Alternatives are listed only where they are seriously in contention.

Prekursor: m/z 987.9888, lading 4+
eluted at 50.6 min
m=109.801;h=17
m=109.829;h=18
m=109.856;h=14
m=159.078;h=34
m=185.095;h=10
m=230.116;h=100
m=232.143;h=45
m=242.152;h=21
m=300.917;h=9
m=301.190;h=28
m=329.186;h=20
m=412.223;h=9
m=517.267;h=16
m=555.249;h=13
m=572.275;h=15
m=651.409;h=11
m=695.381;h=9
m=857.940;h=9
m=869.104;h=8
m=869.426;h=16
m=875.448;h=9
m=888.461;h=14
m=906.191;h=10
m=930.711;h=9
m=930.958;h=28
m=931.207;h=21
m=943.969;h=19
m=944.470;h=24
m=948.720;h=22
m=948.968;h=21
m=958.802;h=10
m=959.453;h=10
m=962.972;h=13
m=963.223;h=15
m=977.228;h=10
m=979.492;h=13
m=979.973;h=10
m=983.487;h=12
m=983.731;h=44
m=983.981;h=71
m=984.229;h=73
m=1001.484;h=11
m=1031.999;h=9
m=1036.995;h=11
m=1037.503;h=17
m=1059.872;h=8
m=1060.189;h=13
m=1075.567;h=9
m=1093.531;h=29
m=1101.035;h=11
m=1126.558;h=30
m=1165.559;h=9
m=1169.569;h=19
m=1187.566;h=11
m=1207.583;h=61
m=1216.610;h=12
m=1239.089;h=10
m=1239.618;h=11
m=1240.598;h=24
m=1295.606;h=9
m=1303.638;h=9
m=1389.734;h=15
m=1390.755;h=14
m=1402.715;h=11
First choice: TGAVNEVTFRPGDKFEQADITTRPMSYLYAENDGR
Posterior probability: 0.90
Modifications: none
Elemental formula: C171H262N48O58S
Calculated monoisotopic mass: 3947.8748 Da
Intensity explained: 64%
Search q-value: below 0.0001
Observed mass: 3947.926 Da
Residues the ladder does not order: T1-G2, T8-R10, P11-K14, I20-D33, G34-R35
Explained peaks: 159.08 b2, 230.12 b3, 232.14 y2, 301.19 a4, 329.19 b4, 555.25 b6-NH3, 572.28 b6, 930.71 y32 4+, 930.96 y32 4+ isotope, 931.21 y32 4+ 2nd isotope, 943.97 y16 2+, 944.47 y16 2+ isotope, 958.80 y25 3+, 983.49 parent-H2O 4+, 983.73 parent-NH3 4+, 983.98 parent-NH3 4+ isotope, 984.23 parent-NH3 4+ 2nd isotope, 1001.48 y17 2+, 1032.00 b19 2+, 1037.00 y18 2+, 1037.50 y18 2+ isotope, 1075.57 b10, 1093.53 y28 3+, 1101.04 y19 2+, 1126.56 y29 3+, 1165.56 y20 2+, 1169.57 y30 3+, 1207.58 y31 3+, 1239.09 y21 2+

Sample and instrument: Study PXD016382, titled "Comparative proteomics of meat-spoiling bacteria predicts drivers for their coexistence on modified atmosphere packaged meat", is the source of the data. Experimental condition: material: bacterial cells; medium: meat simulation medium; time: exponential growth phase. Digestion protease: trypsin. Instrument and fragmentation method: Q Exactive HF-X, HCD.